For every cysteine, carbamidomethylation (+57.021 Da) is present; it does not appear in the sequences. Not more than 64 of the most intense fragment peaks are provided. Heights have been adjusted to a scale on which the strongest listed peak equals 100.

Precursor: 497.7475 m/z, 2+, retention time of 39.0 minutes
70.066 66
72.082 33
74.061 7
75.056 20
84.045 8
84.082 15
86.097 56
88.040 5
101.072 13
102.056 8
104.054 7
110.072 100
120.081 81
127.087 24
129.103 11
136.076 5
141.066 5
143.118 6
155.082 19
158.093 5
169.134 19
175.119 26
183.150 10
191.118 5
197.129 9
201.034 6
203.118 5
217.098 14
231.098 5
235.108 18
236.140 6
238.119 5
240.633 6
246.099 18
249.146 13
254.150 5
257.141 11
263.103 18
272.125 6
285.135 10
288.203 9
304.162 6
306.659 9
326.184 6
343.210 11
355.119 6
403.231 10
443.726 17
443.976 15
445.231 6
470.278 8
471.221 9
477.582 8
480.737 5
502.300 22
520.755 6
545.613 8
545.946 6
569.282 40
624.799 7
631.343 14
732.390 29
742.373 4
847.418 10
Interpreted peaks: {"y2 +RE": 304.162, "y3 +V": 403.231, "y4 +V": 502.300, "y5 +E": 631.343, "y6 +T": 732.390, "b2 +FD": 263.103, "a2": 235.108, "imm V": 72.082, "imm T": 74.061, "imm E-H2O": 84.045, "imm D": 88.040, "imm E": 102.056, "imm F": 120.081}
Proposed peptide: FDTEVVRE
Confidence: 99%
PTMs: none; Elemental formula: C43H67N11O16; Theoretical neutral mass: 993.4767 Da; Error: +3.7 ppm; Matched intensity: 27%; Source protein: Large ribosomal subunit protein uL5 (rpl5, Q6LXE0); Location: 174-181; Species: Methanococcus maripaludis; Measured neutral mass: 993.480 Da; Order taken from the database: F1-D2, R7-E8

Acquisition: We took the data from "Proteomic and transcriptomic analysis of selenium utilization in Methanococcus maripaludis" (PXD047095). Sample from Methanococcus maripaludis. Sample conditions: strain: JJ (DSM 2067); genome: CP026606; material: cells; medium: McSe medium. Proteins were digested with trypsin. The mass spectrometer used was Q Exactive, with HCD as the fragmentation method.